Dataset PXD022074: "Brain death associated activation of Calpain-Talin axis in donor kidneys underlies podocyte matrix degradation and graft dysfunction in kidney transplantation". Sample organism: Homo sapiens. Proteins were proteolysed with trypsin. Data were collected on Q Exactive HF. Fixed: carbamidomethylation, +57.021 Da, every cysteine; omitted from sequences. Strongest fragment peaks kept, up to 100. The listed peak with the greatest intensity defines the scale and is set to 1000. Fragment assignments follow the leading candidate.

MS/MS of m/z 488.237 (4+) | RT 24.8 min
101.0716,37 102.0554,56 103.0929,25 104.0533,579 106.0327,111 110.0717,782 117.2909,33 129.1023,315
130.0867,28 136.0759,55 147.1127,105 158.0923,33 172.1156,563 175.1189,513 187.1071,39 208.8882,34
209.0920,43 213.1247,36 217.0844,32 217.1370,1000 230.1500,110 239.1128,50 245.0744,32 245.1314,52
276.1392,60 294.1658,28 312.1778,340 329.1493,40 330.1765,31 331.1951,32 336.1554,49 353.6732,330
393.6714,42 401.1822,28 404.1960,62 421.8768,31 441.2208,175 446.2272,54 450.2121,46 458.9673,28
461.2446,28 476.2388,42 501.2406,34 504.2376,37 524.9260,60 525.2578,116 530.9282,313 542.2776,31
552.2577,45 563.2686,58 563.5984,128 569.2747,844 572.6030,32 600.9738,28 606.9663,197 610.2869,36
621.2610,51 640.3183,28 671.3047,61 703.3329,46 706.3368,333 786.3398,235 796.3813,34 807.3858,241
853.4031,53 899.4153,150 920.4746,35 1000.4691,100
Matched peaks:
- 175.1189: y1+
- 312.1778: y2+
- 441.2208: y3+
- 569.2747: y4+
- 706.3368: y5+
- 353.6732: y5++
- 807.3858: y6+
- 404.1960: y6++
- 920.4746: y7+
- 525.2578: y8++
- 530.9282: y12+++
- 853.4031: y13++
- 606.9663: y14+++
- 245.1314: b2+
- 158.0923: y1-NH3+
- 294.1658: y2-H2O+
- 552.2577: y4-NH3+
- 276.1392: y4-H2O++
- 563.2686: b9-H2O++
- 217.1370: a2+
- 239.1128: int. TH
- 245.0744: int. DE
- 101.0716: imm Q
- 102.0554: imm E
- 104.0533: imm M
- 110.0717: imm H
Possible sequences:
- MIDERQQELTHQEHR 99%
Calculated monoisotopic mass: 1948.9174 Da; Cleavages seen: 11 of 14; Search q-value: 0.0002; From protein: Vinculin (VCL, P18206); Protein positions: 174-188; Species: Homo sapiens; Measured neutral mass: 1948.919 Da; Order not fixed by the main ion series: E4-Q7